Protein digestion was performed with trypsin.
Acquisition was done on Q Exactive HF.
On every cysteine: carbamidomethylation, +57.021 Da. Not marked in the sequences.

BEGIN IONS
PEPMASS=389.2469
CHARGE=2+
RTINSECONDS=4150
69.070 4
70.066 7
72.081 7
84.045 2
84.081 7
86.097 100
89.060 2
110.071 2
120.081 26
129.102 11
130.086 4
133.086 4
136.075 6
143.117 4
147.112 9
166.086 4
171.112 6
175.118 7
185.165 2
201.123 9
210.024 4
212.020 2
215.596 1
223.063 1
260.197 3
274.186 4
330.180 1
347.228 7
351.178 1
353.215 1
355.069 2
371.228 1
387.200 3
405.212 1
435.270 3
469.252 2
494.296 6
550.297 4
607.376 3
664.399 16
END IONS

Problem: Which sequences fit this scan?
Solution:
* IGLFSLK [good, 95%]

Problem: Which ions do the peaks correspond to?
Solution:
86.097: imm(L/I)
120.081: imm(F)
664.399: y6
129.102: y1-H2O
201.123: internal-SL
147.112: y1
84.081: imm(K-NH3)
347.228: y3
171.112: b2
494.296: y4
143.117: a2
130.086: y1-NH3
607.376: y5
260.197: y2
405.212: internal-GLFS

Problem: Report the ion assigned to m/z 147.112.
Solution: The peak at m/z 147.112 is assigned to y1, which represents the last residue (K), charge 1+.

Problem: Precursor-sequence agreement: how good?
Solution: m/z calculated: 389.2471. Resulting error: -0.5 ppm.

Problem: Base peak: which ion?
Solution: That's imm(L/I) at m/z 86.097, in other words the immonium ion of leucine or isoleucine.